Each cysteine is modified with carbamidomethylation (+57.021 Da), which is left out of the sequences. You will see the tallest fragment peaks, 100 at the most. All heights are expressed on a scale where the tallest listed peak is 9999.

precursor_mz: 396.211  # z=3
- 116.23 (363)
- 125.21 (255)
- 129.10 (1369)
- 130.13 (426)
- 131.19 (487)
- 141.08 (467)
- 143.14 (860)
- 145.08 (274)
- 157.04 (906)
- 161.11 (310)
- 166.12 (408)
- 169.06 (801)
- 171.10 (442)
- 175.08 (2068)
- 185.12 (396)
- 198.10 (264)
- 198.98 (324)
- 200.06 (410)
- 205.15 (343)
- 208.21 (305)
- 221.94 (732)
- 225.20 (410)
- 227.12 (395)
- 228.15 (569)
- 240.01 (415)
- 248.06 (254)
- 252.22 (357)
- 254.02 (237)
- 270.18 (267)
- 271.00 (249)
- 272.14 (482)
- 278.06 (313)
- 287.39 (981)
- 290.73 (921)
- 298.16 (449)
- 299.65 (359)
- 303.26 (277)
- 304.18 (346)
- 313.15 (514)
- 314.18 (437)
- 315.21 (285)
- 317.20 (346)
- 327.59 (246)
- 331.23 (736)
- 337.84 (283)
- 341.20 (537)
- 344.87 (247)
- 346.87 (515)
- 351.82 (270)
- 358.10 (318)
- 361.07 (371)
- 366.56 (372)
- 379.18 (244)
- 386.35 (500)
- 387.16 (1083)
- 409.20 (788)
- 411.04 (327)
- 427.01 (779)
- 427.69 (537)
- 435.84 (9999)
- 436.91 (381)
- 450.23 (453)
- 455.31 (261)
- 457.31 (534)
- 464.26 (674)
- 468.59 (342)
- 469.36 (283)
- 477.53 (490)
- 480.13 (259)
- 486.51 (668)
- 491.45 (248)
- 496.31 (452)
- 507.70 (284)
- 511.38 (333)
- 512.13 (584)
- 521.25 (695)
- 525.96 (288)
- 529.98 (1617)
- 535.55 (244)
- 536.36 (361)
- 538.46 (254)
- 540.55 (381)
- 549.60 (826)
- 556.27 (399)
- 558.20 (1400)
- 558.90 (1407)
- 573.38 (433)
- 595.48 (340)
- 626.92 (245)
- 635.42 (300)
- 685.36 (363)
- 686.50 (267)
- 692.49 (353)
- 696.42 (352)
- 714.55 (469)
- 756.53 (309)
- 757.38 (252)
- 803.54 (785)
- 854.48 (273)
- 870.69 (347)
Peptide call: AGSTPAELERR
Confidence in the match: 99%
Next best: none in contention
Calculated monoisotopic mass: 1185.6102 Da | Explained intensity: 37% | Bonds covered: 7 of 10 | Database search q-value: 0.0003 | Neutral mass: 1185.611 Da | Stretches of unproven order: S3-T4, A6-E7, L8-E9
Fragment matches: 129.10 b2; 157.04 y1-H2O; 175.08 y1; 287.39 y4++; 317.20 b4; 331.23 y2; 387.16 y6++; 435.84 y7++; 529.98 y9++; 549.60 y10-H2O++ or y10-NH3++; 558.20 y10++; 573.38 y4

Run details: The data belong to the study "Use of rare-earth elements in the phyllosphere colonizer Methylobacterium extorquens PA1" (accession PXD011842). The sample material stems from Methylorubrum extorquens PA1. Experimental condition: strain: PA1; material: bacterial cells. Proteins were subjected to digestion with trypsin. Spectra from Orbitrap Fusion, fragmentation method HCD. Fragment tolerance: 0.5 m/z.